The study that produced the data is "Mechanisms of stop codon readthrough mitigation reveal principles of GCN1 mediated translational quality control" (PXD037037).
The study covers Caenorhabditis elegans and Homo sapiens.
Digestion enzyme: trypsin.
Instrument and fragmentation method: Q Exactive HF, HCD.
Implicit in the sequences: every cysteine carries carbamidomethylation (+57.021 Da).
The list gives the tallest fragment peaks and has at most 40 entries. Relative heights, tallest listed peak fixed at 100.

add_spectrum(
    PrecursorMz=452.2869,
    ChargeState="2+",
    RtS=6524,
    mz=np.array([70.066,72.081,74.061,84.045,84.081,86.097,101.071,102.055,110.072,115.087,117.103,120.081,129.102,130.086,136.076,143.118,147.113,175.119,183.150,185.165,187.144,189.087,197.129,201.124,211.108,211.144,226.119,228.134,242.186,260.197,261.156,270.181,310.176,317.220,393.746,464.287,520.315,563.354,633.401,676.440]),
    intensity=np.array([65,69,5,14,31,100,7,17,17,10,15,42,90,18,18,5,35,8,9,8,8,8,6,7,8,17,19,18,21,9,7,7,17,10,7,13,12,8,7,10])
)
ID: VQIVFGIK, probability 0.99
PTMs: none; Elemental formula: C44H74N10O10; Theoretical neutral mass: 902.5589 Da; Matched intensity: 63%; Cleavages seen: 6 of 7; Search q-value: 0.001; Neutral mass: 902.559 Da
Annotation:
72.081	imm. V
84.045	imm. Q-NH3
84.081	imm. K-NH3
86.097	imm. L/I
101.071	imm. Q
120.081	imm. F
129.102	y1-H2O
130.086	y1-NH3
147.113	y1
211.108	b2-NH3
228.134	b2
242.186	y2-H2O
260.197	y2
317.220	y3
464.287	y4
563.354	y5
676.440	y6